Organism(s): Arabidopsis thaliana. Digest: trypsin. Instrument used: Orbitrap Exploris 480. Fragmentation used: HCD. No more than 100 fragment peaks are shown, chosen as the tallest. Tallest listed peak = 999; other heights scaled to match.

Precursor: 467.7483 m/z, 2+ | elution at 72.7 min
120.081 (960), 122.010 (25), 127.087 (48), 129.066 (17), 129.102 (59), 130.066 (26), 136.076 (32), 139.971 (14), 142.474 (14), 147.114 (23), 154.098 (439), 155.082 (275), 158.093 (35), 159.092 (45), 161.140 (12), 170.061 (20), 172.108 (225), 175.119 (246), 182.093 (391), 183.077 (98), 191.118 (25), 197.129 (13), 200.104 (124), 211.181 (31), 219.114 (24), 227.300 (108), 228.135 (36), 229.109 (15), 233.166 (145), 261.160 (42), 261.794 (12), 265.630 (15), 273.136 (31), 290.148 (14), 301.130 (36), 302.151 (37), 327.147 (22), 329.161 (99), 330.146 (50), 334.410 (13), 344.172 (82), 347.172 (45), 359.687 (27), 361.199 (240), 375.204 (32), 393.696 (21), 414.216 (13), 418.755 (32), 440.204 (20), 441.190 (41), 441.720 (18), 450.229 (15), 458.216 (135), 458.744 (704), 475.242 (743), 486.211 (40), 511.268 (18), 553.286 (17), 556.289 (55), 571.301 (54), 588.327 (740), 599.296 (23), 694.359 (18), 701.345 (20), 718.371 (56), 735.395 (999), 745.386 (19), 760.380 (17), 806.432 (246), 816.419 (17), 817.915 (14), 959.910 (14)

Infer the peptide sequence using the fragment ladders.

With a charge of 2+, the precursor at m/z 467.7483 amounts to 933.482 Da as a neutral molecule.

From a start of water plus a proton (19.018), the y ions read from the C-terminal end:
y1 175.119: +156.101 = R
y2 361.199: +186.080 = W
y3 475.242: +114.043 = N
y4 588.327: +113.085 = L/I
y5 735.395: +147.068 = F
y6 806.432: +71.037 = A
MH+ minus the last y ion: 128.06 = Q

Reading from the N-terminal end, the b series starts at a proton (1.007):
b2 200.104: +199.097 = a gap (could be A + Q, in either order)
b3 347.172: +147.068 = F
b? 760.380: +413.208 = an open gap
What remains between the final b ion and the whole peptide (MH+, less water)? 156.10 = R

QAFLNWR matches; calculated mass 933.482 Da. These steps cannot tell L from I.

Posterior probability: 0.99
Fragment annotation:
* 175.119 = y1
* 361.199 = y2
* 475.242 = y3
* 588.327 = y4
* 735.395 = y5
* 806.432 = y6
* 200.104 = b2
* 347.172 = b3
* 760.380 = b6
* 158.093 = y1-NH3
* 344.172 = y2-NH3
* 458.216 = y3-NH3
* 571.301 = y4-NH3
* 718.371 = y5-NH3
* 359.687 = y5-NH3++
* 182.093 = b2-H2O
* 183.077 = b2-NH3
* 329.161 = b3-H2O
* 330.146 = b3-NH3
* 556.289 = b5-H2O
* 172.108 = a2
* 458.744 = p-H2O++
* 191.118 = int AF-CO
* 219.114 = int AF
* 228.135 = int LN
* 233.166 = int FL-CO
* 261.160 = int FL
* 273.136 = int NW-CO
* 301.130 = int NW
* 375.204 = int FLN
* 414.216 = int LNW
* 120.081 = F immonium
* 159.092 = W immonium